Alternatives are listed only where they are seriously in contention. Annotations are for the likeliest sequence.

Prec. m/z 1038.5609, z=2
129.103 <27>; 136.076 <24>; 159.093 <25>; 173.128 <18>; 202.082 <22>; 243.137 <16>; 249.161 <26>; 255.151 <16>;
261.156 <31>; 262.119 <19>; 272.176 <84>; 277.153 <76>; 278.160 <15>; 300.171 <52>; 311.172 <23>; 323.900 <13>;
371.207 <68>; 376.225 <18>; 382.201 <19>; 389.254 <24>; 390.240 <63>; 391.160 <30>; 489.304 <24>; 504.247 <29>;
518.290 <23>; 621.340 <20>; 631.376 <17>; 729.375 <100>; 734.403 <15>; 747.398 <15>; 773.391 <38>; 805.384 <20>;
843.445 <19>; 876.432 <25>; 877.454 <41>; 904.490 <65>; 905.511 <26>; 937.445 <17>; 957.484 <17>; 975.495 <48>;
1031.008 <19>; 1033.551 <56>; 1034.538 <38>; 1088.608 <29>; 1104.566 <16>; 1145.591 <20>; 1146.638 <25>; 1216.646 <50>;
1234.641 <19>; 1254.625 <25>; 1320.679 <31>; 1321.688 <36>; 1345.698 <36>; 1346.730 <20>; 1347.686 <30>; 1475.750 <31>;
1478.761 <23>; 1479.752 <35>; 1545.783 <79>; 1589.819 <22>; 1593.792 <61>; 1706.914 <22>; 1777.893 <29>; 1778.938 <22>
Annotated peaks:
* 261.156 = y2 +NK
* 729.375 = y6
* 876.432 = y7 +F
* 1216.646 = y10 +LNL
* 1345.698 = y11 +E
* 277.153 = b2 +IY
* 390.240 = b3 +L
* 489.304 = b4 +V
* 129.103 = y1-H2O
* 249.161 = a2
* 136.076 = Y immonium
Matches:
* IYLVLEELNLFPEEINK	0.90
Formula: C98H154N20O29
Mass error: -5.7 ppm
Explained intensity: 24%
Source protein: Histidine--tRNA ligase (hisS, F0RHN2)
Taxon: Cellulophaga lytica
Order not shown by the fragments: I1-Y2, L5-E6, L8-L10, P12-I15, N16-K17

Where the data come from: Species listed for the study: Cellulophaga lytica and Pseudosulfitobacter pseudonitzschiae. Cleavage enzyme: trypsin. MS instrument: Orbitrap Exploris 480 | fragmentation: HCD.